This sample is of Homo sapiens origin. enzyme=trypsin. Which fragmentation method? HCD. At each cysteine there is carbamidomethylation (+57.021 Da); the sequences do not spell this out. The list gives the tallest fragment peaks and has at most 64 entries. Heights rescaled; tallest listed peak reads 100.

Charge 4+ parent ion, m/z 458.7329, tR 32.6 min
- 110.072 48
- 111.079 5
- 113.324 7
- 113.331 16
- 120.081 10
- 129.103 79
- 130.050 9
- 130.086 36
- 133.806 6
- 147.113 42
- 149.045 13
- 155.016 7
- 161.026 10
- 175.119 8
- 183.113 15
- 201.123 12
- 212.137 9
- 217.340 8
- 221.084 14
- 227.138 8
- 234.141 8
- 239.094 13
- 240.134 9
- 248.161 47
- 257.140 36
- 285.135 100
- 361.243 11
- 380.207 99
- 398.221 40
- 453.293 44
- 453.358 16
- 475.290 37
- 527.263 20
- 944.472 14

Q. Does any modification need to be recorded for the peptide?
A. None.

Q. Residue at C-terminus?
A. K, that is, lysine.

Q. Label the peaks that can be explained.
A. y1 147.113, y2 248.161, y3 361.243, y4 475.290, b2 285.135, b3 398.221, b4 527.263, y1-H2O 129.103, y1-NH3 130.086, b3-H2O 380.207, a2 257.140, imm H 110.072, imm F 120.081

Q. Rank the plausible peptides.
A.
  HFLEESEKEDLNITK (99%)

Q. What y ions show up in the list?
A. y1, y2, y3 and y4.

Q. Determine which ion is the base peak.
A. The peak at m/z 285.135 is the ion b2, which here means the first 2 residues (HF), charge 1+.

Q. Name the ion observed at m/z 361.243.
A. The peak at m/z 361.243 is assigned to y3, which represents the last 3 residues (ITK), charge 1+.

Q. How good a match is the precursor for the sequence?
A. Theoretical m/z 458.7323; mass error +1.4 ppm.